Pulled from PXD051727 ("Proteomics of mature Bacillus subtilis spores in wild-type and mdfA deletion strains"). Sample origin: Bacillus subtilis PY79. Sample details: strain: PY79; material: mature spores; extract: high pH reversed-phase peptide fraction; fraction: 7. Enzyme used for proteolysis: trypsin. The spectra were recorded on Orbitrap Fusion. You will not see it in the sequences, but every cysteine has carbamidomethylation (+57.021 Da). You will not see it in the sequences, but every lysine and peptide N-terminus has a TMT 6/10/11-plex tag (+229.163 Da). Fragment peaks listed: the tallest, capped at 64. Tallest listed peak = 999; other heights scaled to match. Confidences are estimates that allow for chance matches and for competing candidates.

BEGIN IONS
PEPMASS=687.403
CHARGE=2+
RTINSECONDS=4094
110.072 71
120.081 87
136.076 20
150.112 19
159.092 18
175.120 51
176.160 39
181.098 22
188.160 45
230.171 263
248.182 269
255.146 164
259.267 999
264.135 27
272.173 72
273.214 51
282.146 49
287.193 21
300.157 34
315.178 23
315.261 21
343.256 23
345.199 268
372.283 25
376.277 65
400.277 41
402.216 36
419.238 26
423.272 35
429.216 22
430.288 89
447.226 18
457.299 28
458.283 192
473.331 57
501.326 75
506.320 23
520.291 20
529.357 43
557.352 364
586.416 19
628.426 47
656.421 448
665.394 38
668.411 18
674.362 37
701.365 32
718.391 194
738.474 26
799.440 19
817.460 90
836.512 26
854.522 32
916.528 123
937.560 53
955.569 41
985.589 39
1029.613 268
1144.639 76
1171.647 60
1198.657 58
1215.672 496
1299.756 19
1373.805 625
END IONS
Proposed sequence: DIVVPTTFPR
Match confidence: very high
Modified residues: only the fixed ones; Formula: C61[13C]4H105N14[15N]O17; Calculated monoisotopic mass: 1372.7917 Da; Intensity explained: 56%; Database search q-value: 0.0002; Source protein: Uncharacterized protein YjqC (yjqC, O34423); Protein positions: 200-209; Organism: Bacillus subtilis; Observed mass: 1372.791 Da; Order taken from the database: P5-T6
What each peak is: 1373.805: precursor, 656.421: b4, 557.352: b3, 345.199: b1, 1029.613: y9, 230.171: tag ion, 718.391: y6, 458.283: b2, 255.146: y2-NH3, 916.528: y8, 817.460: y7, 430.288: a2, 120.081: Imm-F, 272.173: y2, 937.560: b7-H2O, 175.120: y1, 282.146: internal PTT-H2O, 628.426: a4, 529.357: a3, 955.569: b7, 402.216: y3-NH3, 300.157: internal PTT, 701.365: y6-NH3, 854.522: b6, 836.512: b6-H2O, 419.238: y3, 520.291: y4, 447.226: internal PTTF